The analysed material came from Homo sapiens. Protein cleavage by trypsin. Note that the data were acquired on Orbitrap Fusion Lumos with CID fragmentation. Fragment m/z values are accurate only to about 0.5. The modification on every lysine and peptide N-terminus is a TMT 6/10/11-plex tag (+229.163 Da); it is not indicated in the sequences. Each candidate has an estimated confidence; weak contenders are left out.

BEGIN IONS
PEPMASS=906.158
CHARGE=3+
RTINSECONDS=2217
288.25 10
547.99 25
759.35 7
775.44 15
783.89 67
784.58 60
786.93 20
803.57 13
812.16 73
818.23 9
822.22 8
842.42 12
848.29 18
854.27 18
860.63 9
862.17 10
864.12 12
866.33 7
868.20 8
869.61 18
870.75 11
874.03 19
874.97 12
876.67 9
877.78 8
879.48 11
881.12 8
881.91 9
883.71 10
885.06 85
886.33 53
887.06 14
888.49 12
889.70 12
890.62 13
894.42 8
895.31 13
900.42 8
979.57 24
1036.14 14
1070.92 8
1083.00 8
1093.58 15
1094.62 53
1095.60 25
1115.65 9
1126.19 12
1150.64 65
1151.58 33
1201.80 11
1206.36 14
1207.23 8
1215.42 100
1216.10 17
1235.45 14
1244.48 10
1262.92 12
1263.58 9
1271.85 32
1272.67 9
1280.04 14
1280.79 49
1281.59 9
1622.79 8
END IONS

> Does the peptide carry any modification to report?
No modification to report.

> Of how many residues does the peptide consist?
20 amino acid residues.

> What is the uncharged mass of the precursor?
It is 2715.452 Da, since (m/z − 1.00728) × 3 gives that value.

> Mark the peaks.
288.25 is y2, 759.35 is y7, 1093.58 is y10, 1622.79 is y13, 812.16 is y13^2+, 786.93 is y19^3+, 1094.62 is b7, 547.99 is b7^2+, 783.89 is b9^2+, 1036.14 is b14^2+, 1215.42 is b18^2+, 1271.85 is b19^2+, 848.29 is b19^3+, 1206.36 is b18-18^2+, 1262.92 is b19-18^2+, 860.63 is b11-18^2+ or y14-18^2+, 869.61 is y14^2+ or b11^2+, 979.57 is y9 or b6, 1070.92 is y17^2+ or b15-18^2+, 1150.64 is y11 or b17^2+, 900.42 is parent-18^3+, 1095.60 is b7 isotope

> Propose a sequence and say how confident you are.
  EAFRVFDKDGNGYISAAELR (99%)

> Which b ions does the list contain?
b7, b9, b14, b18 and b19.

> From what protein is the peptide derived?
Calmodulin-1 (CALM1, P0DP23), residues 88 to 107.